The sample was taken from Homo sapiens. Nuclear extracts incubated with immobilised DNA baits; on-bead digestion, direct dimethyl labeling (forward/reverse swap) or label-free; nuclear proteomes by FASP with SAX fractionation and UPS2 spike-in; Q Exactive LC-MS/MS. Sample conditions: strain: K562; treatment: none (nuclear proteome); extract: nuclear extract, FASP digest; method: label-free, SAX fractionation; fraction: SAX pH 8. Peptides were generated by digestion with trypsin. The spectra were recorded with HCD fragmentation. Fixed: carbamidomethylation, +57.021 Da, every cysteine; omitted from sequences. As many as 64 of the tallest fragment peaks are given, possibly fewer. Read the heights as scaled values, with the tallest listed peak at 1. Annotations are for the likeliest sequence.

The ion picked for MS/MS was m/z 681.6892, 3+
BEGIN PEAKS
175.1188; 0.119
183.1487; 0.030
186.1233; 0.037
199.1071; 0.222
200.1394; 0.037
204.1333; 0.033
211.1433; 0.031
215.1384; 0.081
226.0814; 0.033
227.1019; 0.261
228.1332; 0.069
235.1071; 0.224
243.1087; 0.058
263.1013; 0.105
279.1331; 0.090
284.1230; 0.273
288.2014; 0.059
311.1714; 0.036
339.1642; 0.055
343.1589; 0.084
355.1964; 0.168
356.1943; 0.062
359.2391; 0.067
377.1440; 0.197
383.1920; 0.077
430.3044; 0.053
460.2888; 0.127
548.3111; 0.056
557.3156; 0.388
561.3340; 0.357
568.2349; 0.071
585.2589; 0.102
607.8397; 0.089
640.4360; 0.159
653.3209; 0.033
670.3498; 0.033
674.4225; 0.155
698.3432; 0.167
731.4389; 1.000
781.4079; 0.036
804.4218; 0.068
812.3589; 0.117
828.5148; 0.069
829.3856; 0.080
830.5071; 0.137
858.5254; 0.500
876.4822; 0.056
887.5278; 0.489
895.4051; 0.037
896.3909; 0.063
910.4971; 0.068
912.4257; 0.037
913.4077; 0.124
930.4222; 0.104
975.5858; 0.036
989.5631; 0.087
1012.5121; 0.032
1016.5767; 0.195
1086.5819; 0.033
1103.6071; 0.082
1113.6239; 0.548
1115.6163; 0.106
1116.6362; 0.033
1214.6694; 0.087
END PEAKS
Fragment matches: {"175.1188": "y1 +R", "288.2014": "y2 +L", "359.2391": "y3 +A", "460.2888": "y4 +T", "561.3340": "y5 +T", "674.4225": "y6 +L", "731.4389": "y7 +G", "830.5071": "y8 +V", "887.5278": "y9 +G", "1016.5767": "y10 +E", "1113.6239": "y11 +P", "557.3156": "y11++", "1214.6694": "y12 +T", "607.8397": "y12++", "243.1087": "b2 +QN", "356.1943": "b3 +I", "585.2589": "b5 +DN", "698.3432": "b6 +L", "829.3856": "b7 +M", "548.3111": "y11-H2O++", "226.0814": "b2-NH3", "339.1642": "b3-NH3", "568.2349": "b5-NH3", "812.3589": "b7-NH3", "912.4257": "b8-H2O", "913.4077": "b8-NH3", "670.3498": "a6", "199.1071": "TP internal", "200.1394": "NI-CO internal", "215.1384": "LT internal", "227.1019": "PE internal", "228.1332": "NI internal", "284.1230": "PEG internal", "343.1589": "NID internal", "383.1920": "PEGV internal"}
Match: QNIDNLMTPEGVGLTTALR
Reliability: 0.99
Modifications: none
Elemental formula: C86H147N25O30S
Monoisotopic mass: 2042.0466 Da
Explained intensity: 69%
Backbone bonds with an ion: 16 of 18
Observed mass: 2042.046 Da